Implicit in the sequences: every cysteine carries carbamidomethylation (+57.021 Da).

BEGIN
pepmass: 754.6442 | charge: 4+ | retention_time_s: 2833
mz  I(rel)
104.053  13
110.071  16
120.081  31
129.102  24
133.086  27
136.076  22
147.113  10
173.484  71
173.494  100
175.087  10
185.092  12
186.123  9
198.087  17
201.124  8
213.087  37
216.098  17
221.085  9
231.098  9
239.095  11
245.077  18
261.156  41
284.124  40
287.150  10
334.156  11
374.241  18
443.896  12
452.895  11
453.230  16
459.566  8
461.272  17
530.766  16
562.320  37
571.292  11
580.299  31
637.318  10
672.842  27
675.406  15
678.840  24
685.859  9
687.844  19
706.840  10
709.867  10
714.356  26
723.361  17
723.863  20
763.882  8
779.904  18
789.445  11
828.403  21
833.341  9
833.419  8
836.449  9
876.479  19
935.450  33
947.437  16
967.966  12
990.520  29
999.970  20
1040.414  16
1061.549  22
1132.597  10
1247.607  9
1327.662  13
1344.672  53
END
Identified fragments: 1344.672 = y14; 261.156 = y3; 284.124 = int PDA; 562.320 = y6; 213.087 = int PD; 580.299 = b11++; 990.520 = y10; 672.842 = y14++; 714.356 = b14-H2O++; 129.102 = y1-H2O; 678.840 = b13-H2O++; 723.863 = b14++ isotope; 876.479 = y9; 687.844 = b13++; 779.904 = b15++; 374.241 = y4; 198.087 = int NT-H2O; 723.361 = b14++; 216.098 = int NT; 461.272 = y5; 947.437 = b9; 530.766 = b10++; 675.406 = y7; 104.053 = imm M; 185.092 = int PD-CO; 789.445 = y8; 571.292 = b11-H2O++; 1132.597 = y12; 147.113 = y1; 637.318 = b12++; 836.449 = b16++; 186.123 = y2-H2O; 201.124 = int SI
Peptide: RTKNGDSGMLVNTALLPDAANSNITSIGGK
Reliability: 0.99
Other possibilities: none close
PTMs: none
Monoisotopic mass: 3014.5455 Da
Matched intensity: 54%
Bond coverage: 18 of 29
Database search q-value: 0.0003
Stretches of unproven order: R1-M9, P17-D18

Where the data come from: Digestion: trypsin. Instrument = Orbitrap Fusion; fragmentation = HCD.